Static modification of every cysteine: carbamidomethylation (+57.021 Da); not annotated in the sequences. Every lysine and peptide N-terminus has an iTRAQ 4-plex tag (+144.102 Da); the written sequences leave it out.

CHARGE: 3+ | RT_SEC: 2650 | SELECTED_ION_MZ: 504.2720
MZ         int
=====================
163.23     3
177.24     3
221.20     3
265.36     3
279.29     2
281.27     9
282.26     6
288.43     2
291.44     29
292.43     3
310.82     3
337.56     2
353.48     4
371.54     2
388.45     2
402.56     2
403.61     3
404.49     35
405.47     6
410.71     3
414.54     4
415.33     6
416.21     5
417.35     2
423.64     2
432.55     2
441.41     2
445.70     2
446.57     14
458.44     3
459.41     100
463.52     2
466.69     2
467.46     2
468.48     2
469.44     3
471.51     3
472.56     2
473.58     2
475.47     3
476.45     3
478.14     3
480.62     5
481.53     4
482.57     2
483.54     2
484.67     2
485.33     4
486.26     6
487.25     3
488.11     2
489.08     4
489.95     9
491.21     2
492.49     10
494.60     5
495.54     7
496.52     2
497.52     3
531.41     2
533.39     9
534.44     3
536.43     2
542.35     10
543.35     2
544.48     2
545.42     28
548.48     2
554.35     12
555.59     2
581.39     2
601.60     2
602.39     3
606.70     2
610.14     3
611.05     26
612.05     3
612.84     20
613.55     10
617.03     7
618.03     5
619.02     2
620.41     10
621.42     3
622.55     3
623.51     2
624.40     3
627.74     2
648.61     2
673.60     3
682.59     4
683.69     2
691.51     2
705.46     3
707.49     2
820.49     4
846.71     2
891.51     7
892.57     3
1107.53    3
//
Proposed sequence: TPAQYDASELK (99%)
Mods: only the fixed ones; Chemical formula: C61[13C]6H107N15[15N]2O22; Calculated mass: 1509.7919 Da; Error: +1.5 ppm; Explained intensity: 38%; Precursor neutral mass: 1509.794 Da; Order not fixed by the main ion series: T1-Q4
Ion assignments: y1 at 291.44 | y2 at 404.49 | y2+i at 405.47 | b7^2 at 446.57 | y7^2 at 485.33 | b8^2 at 489.95 | y3 at 533.39 | y3+i at 534.44 | b4 at 542.35 | b4+i at 543.35 | b9-18^2 at 545.42 | b9^2 at 554.35 | b10^2 at 611.05 | y4 at 620.41 | y4+i at 621.42 | y5 at 691.51 | b5 at 705.46 | b6 at 820.49 | b7 at 891.51 | b7+i at 892.57 | b9 at 1107.53

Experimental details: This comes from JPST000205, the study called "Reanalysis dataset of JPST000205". The origin of the sample is Homo sapiens. The sample was digested using trypsin. The data come from LTQ Orbitrap Velos. Fragment m/z values are accurate only to about 0.5.